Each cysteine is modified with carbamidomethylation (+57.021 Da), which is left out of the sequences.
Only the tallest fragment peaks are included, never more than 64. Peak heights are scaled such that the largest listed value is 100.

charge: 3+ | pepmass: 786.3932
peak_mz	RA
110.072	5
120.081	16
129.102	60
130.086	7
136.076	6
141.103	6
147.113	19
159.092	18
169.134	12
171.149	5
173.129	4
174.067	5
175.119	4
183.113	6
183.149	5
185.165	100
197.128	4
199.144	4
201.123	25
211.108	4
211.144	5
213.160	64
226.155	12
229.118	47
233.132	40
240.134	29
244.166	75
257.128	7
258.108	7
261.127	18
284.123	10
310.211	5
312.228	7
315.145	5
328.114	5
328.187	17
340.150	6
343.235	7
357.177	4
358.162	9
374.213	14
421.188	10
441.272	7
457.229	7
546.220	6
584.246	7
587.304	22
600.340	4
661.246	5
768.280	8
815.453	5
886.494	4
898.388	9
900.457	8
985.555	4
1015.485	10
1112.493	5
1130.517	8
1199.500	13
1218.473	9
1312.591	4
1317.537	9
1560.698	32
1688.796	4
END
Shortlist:
1. LVVEVEKPADFDDGGWQEVPK | high, 99%
Mods: none
Calculated mass: 2356.1587 Da
Precursor error: -0.4 ppm
Bonds covered: 12 of 20
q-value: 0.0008
Neutral mass: 2356.158 Da
Order taken from the database: L1-V2, V5-E6, P8-F11, G14-W16, Q17-E18
Interpreted peaks: {"immonium F": 120.081, "y1-H2O": 129.102, "y1-NH3": 130.086, "y1": 147.113, "immonium W": 159.092, "int. VP-CO": 169.134, "int. VV-CO": 171.149, "a2": 185.165, "int. VP": 197.128, "int. VV": 199.144, "int. VE-CO": 201.123, "int. VE-H2O": 211.108, "b2": 213.160, "y2-H2O": 226.155, "int. VE": 229.118, "y2": 244.166, "int. QE": 258.108, "int. PAD": 284.123, "b3": 312.228, "int. WQ": 315.145, "int. VVE": 328.187, "int. EVE-H2O": 340.150, "y3": 343.235, "int. QEV": 357.177, "int. EVE": 358.162, "b4": 441.272, "int. VEVE": 457.229, "int. PADFD": 546.220, "y5": 600.340, "int. PADFDD": 661.246, "y8": 900.457, "y9": 1015.485, "y10-H2O": 1112.493, "y10": 1130.517, "y14": 1560.698, "y15": 1688.796}

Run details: Species in the dataset: Spodoptera frugiperda and Trichoplusia ni. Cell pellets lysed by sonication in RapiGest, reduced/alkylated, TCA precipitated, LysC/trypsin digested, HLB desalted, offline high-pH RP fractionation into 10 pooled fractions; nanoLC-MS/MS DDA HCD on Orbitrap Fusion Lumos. Sample conditions: strain: Sf21; material: cells; extract: tryptic peptides, high pH reversed-phase prefractionated; method: MaxQuant Andromeda peak list, HCD FTMS. Proteolysis was carried out with trypsin. Fragment peaks have been charge-reduced to 1+ wherever their charge could be determined.